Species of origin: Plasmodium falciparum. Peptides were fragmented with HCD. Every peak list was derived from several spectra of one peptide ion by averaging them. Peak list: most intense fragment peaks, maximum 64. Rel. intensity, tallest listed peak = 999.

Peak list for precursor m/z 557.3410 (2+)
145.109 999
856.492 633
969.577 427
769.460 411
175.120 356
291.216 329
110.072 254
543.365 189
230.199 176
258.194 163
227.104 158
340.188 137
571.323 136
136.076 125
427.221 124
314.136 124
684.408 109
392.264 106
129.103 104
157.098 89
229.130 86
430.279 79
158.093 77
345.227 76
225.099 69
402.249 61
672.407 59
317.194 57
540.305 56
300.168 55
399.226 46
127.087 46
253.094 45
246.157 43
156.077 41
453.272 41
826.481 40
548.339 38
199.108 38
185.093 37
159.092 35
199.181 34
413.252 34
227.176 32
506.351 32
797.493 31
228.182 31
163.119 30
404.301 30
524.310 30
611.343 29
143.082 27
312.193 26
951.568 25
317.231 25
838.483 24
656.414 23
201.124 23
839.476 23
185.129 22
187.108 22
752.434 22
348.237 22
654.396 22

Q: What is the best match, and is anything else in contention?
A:
#1 (+144.10)-ISPEILAAR 99%

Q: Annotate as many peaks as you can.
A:
AA internal: 143.082
tag ion: 145.109
SP-CO internal: 157.098
y1-NH3: 158.093
y1: 175.120
SP internal: 185.093
LA internal: 185.129
PE-CO internal: 199.108
IL-CO internal: 199.181
PE internal: 227.104
IL internal: 227.176
y2-NH3: 229.130
a1: 230.199
y2: 246.157
b1: 258.194
y3-NH3: 300.168
SPE internal: 314.136
y3: 317.194
a2: 317.231
PEI internal: 340.188
b2: 345.227
y4-NH3: 413.252
SPEI internal: 427.221
y4: 430.279
PEIL internal: 453.272
PEILA internal: 524.310
y5: 543.365
parent-H2O²⁺: 548.339
b4: 571.323
y6-H2O: 654.396
a5: 656.414
y6: 672.407
b5: 684.408
y7-NH3: 752.434
y7: 769.460
b6: 797.493
y8-H2O: 838.483
y8-H2O iso1: 839.476
y8: 856.492

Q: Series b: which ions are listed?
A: b1, b2, b4, b5 and b6.

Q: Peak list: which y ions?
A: y1, y2, y3, y4, y5, y6, y7 and y8.